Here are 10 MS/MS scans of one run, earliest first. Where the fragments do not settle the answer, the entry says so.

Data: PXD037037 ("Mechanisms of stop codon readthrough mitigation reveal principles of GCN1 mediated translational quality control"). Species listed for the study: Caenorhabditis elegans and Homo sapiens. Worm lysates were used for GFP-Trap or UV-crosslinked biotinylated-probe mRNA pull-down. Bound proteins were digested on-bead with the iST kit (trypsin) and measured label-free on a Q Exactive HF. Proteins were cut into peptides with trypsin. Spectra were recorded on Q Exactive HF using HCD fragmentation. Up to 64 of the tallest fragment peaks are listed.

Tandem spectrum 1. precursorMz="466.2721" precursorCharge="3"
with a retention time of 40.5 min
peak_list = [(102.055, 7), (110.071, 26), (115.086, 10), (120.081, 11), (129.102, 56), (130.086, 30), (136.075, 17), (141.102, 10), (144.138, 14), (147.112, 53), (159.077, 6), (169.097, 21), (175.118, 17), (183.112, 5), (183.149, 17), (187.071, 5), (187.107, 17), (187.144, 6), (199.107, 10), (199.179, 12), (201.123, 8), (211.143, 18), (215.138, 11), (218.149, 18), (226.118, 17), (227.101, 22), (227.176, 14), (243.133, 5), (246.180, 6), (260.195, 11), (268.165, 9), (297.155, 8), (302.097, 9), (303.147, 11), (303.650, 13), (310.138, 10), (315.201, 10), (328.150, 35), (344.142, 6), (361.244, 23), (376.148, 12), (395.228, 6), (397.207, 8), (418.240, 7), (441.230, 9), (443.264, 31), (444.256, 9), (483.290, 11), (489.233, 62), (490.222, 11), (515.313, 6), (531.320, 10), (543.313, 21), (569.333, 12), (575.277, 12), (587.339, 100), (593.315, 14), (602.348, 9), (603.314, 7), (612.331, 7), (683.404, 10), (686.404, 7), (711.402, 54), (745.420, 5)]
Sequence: K(+58.01)KEVPAVPETLK
Certainty: medium, 70%
Measured neutral mass: 1395.794 Da
Labelled peaks: 147.112 y1; 260.195 y2; 361.244 y3; 587.339 y5; 686.404 y6; 315.201 b2; 543.313 b4; 711.402 b6; 129.102 y1-18; 130.086 y1-17; 569.333 y5-18; 683.404 a6; 268.165 int. VPA; 310.138 int. PET-18; 328.150 int. PET; 397.207 int. EVPA; 441.230 int. PETL; 102.055 Imm-E

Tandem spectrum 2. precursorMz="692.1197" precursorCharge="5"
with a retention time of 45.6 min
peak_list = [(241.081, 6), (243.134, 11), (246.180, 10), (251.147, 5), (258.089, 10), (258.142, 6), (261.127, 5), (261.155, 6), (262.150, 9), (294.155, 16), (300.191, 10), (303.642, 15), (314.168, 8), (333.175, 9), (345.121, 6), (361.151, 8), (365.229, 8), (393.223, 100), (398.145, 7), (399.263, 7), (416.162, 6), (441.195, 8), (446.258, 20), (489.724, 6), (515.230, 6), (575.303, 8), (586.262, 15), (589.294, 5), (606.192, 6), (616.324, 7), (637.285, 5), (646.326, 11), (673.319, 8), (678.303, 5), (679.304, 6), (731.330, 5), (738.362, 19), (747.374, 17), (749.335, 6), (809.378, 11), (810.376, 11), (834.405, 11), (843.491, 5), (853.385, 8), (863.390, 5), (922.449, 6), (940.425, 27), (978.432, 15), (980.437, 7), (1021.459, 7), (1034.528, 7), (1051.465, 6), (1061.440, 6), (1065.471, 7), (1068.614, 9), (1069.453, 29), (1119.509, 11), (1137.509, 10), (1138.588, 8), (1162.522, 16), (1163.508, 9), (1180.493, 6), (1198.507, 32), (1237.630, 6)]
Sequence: YSQPATSTHSPQPDPLPC(+57.02)SAVAPSPGSDSHHGGK selected as M+2
Certainty: low, 60%
Measured neutral mass: 3455.562 Da (M+2 peak)
Labelled peaks: 261.155 y3; 441.195 y9(2+); 978.432 y10; 489.724 y10(2+); 1065.471 y11; 1162.522 y12; 749.335 b14(2+); 863.390 y9-18; 361.151 b3-18

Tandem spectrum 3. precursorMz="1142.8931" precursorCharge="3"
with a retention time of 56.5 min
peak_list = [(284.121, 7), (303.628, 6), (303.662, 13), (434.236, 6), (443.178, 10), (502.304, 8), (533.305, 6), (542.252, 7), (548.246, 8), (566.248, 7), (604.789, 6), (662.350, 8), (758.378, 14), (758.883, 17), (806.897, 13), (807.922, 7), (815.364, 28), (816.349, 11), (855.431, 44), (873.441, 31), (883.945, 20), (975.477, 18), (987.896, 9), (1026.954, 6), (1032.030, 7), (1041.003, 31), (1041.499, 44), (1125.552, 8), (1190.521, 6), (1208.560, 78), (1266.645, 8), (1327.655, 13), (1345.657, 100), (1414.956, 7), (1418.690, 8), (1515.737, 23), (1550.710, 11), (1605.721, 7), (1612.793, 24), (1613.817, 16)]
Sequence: MSWLFGVN(+0.98)KGPKGEGAGPPPPLPPAQPGAEGGGDR
Certainty: low, 50%
Other candidates: MSWLFGVNKGPKGEGAGPPPPLPPAQPGAEGGGDR selected as M+1 (very low, 10%)
Measured neutral mass: 3425.657 Da
Labelled peaks (top candidate): 815.364 y9; 1208.560 y13; 604.789 y13(2+); 1418.690 y15; 1515.737 y16; 758.378 y16(2+); 1612.793 y17; 806.897 y17(2+); 855.431 y18(2+); 883.945 y19(2+); 1041.003 y23(2+); 502.304 int. PPPPL; 758.883 y16(2+) 13C; 1041.499 y23(2+) 13C

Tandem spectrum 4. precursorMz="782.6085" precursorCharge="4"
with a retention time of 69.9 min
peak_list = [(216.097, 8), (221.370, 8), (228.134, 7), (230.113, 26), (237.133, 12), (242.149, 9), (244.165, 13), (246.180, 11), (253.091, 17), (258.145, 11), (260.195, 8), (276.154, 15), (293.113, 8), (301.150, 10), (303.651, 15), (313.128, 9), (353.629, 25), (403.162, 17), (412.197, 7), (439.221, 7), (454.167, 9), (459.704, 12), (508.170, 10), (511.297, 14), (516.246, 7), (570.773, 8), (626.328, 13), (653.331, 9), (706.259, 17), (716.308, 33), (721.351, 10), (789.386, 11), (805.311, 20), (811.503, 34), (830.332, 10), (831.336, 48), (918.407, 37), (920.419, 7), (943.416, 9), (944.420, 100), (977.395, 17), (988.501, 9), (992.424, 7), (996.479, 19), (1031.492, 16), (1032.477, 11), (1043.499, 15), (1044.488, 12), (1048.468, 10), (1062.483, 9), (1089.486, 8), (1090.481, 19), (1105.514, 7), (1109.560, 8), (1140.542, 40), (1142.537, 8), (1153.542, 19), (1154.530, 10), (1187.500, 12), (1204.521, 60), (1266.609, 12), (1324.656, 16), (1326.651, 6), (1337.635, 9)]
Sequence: DHNSHDVLLLC(+57.02)TSC(+57.02)HAISNYYDNHLK selected as M+1
Certainty: high, 99%
Elemental formula: C133H200N40O44S2
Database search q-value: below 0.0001
Species: Homo sapiens
Measured neutral mass: 3126.405 Da (M+1 peak)
Labelled peaks: 260.195 y2; 511.297 y4; 626.328 y5; 789.386 y6; 1153.542 y9; 1266.609 y10; 1337.635 y11; 1048.468 y17(2+); 253.091 b2; 454.167 b4; 706.259 b6; 353.629 b6(2+); 805.311 b7; 403.162 b7(2+); 918.407 b8; 459.704 b8(2+); 1031.492 b9; 516.246 b9(2+)

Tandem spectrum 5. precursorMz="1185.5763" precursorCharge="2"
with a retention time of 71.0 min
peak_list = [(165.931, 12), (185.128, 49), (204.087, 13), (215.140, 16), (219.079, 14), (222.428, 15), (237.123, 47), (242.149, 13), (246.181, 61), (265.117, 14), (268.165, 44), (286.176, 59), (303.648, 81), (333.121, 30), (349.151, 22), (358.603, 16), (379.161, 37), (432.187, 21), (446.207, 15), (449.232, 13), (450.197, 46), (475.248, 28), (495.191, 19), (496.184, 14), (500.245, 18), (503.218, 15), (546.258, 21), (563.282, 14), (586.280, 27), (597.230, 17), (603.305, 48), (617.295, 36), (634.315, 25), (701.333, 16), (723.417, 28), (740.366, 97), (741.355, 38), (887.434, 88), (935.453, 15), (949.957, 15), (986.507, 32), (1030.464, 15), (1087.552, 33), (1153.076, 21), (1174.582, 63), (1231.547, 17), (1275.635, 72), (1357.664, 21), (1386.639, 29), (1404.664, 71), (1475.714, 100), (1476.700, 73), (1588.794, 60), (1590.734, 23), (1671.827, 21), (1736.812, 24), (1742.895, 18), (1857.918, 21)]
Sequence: AITYNAM(+15.99)LAETSTVFHQNDVK selected as M+1
Certainty: high, 99%
Elemental formula: C103H161N27O35S
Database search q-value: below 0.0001
Species: Homo sapiens
Measured neutral mass: 2369.138 Da (M+1 peak)
Labelled peaks: 246.181 y2; 475.248 y4; 603.305 y5; 740.366 y6; 887.434 y7; 986.507 y8; 1087.552 y9; 1174.582 y10; 1275.635 y11; 1404.664 y12; 1475.714 y13; 1588.794 y14; 185.128 b2; 286.176 b3; 563.282 b5; 634.315 b6; 586.280 y5-17; 1671.827 y15-64; 268.165 b3-18; 546.258 b5-17; 617.295 b6-17; 1153.076 precursor-64(2+); 215.140 int. IT; 219.079 int. AM(+15.99); 237.123 int. TY-28; 265.117 int. TY; 333.121 int. NAM(+15.99); 349.151 int. YNA; 379.161 int. TYN; 446.207 int. NAM(+15.99)L; 450.197 int. TYNA; 495.191 int. HQND; 496.184 int. YNAM(+15.99)

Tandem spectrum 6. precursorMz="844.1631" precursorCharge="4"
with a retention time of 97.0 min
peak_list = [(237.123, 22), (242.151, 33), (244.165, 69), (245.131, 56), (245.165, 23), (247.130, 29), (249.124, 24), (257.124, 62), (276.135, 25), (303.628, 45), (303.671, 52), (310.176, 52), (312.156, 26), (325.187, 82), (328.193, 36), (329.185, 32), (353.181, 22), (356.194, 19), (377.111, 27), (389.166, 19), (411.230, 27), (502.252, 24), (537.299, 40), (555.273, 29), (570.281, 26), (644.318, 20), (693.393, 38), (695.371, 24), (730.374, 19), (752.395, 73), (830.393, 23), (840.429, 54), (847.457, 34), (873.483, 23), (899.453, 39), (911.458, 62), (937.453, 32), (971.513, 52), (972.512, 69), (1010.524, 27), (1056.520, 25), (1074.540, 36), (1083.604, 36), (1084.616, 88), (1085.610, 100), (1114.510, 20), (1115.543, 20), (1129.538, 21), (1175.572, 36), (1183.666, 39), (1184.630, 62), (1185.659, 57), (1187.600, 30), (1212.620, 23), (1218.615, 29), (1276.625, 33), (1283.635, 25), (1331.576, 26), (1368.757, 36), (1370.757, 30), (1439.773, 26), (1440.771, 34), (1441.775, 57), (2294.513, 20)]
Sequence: GAVTSEALKDPDVC(+57.02)TDPVQLTTYAM(+15.99)GVNIYK selected as M+1
Certainty: fairly high, 90%
Elemental formula: C146H234N36O51S2
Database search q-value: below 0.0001
Species: Homo sapiens
Measured neutral mass: 3372.623 Da (M+1 peak)
Labelled peaks: 310.176 y2; 537.299 y4; 693.393 y6; 840.429 y7; 911.458 y8; 1074.540 y9; 1175.572 y10; 1276.625 y11; 695.371 y12(2+); 329.185 b4; 972.512 b10; 1283.635 b13; 830.393 b16(2+); 1212.620 y11-64; 312.156 int. PDV; 325.187 int. PVQ; 377.111 int. C(+57.02)TD; 389.166 int. TSEA

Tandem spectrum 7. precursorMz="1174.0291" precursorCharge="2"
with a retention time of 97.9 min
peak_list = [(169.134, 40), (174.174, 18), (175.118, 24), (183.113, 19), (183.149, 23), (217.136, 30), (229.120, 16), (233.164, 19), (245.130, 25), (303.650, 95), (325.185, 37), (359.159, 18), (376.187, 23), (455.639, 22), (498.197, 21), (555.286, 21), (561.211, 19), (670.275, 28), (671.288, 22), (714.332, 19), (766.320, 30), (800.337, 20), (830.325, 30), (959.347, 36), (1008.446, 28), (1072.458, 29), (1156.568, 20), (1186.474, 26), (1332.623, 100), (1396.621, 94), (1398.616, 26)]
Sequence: LMSSNSTDLPLNIEC(+57.02)FM(+15.99)NDK selected as M+2
Certainty: fairly high, 90%
Elemental formula: C97H157N25O36S3
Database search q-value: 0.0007
Species: Homo sapiens
Measured neutral mass: 2346.044 Da (M+2 peak)
Labelled peaks: 376.187 y3; 670.275 y5; 830.325 y6; 959.347 y7; 1072.458 y8; 1186.474 y9; 1396.621 y11; 245.130 b2; 359.159 y3-17; 766.320 y6-64; 1008.446 y8-64; 1332.623 y11-64; 217.136 a2; 325.185 int. PLN

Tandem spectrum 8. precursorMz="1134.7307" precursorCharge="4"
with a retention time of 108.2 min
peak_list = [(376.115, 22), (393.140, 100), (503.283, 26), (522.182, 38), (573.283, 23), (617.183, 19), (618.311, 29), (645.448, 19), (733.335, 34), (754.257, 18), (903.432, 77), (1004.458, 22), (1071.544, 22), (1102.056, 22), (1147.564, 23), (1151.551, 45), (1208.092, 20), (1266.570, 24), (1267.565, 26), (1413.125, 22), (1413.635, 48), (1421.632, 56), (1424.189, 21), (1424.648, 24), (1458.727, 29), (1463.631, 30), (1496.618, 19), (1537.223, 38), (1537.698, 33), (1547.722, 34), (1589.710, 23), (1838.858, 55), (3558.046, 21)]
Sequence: NDYEMTFNNETSVM(+15.99)PC(+57.02)EDDHHLPTVQFDFTGIDDLENK selected as M+2
Certainty: medium, 75%
Other candidates: NDYEMTFNN(+0.98)ETSVM(+15.99)PC(+57.02)EDDHHLPTVQFDFTGIDDLENK selected as M+1 (very low, 5%); NDYEMTFN(+0.98)NETSVM(+15.99)PC(+57.02)EDDHHLPTVQFDFTGIDDLENK selected as M+1 (very low, 5%)
Species: Homo sapiens
Measured neutral mass: 4534.894 Da (M+2 peak)
Labelled peaks (top candidate): 503.283 y4; 618.311 y5; 733.335 y6; 903.432 y8; 1151.551 y10; 1266.570 y11; 1413.635 y12; 1838.858 y16; 1421.632 y24(2+); 393.140 b3; 522.182 b4; 754.257 b6; 1413.125 y24-17(2+); 376.115 b3-17; 617.183 int. PC(+57.02)EDD; 1267.565 y11 13C

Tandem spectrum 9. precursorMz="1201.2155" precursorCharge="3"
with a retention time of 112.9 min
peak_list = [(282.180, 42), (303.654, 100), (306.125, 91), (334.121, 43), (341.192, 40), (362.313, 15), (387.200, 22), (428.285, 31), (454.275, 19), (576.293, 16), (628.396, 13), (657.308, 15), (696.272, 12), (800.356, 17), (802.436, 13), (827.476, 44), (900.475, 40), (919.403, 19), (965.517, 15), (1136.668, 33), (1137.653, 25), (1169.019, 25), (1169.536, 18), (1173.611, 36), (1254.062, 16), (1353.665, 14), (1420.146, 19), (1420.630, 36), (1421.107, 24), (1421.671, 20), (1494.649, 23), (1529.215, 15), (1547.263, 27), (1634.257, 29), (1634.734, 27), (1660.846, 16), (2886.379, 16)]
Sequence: M(+15.99)WPLAFGSGMGLGMAYSNC(+57.02)QHDFQAPYLLHGK selected as M+1
Certainty: medium, 80%
Other candidates: MW(+15.99)PLAFGSGMGLGMAYSNC(+57.02)QHDFQAPYLLHGK selected as M+1 (very low, 10%)
Species: Homo sapiens
Measured neutral mass: 3600.625 Da (M+1 peak)
Labelled peaks (top candidate): 341.192 y3; 454.275 y4; 827.476 y7; 1169.019 y20(2+); 1254.062 y22(2+); 1420.146 y26(2+); 1529.215 y28(2+); 1634.257 y30(2+); 334.121 b2; 306.125 a2; 282.180 int. PLA

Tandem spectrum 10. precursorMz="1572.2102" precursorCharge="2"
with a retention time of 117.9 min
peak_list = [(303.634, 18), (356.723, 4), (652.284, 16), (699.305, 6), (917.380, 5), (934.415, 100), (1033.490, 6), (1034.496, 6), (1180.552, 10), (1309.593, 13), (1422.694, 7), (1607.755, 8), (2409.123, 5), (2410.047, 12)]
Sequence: N(+0.98)SNFATVGAGSEDWVNAIEFVPGQPYC(+57.02)GR
Certainty: very low, 35%
Other candidates: NSN(+0.98)FATVGAGSEDWVNAIEFVPGQPYC(+57.02)GR (very low, 25%); NSNFATVGAGSEDWVNAIEFVPGQPYC(+57.02)GR selected as M+1 (very low, 15%); NSNFATVGAGSEDWVN(+0.98)AIEFVPGQPYC(+57.02)GR (very low, 15%)
Species: Homo sapiens
Measured neutral mass: 3142.406 Da
Labelled peaks (top candidate): 652.284 y5; 934.415 y8; 1033.490 y9; 1180.552 y10; 1309.593 y11; 1607.755 y14; 1034.496 y9 13C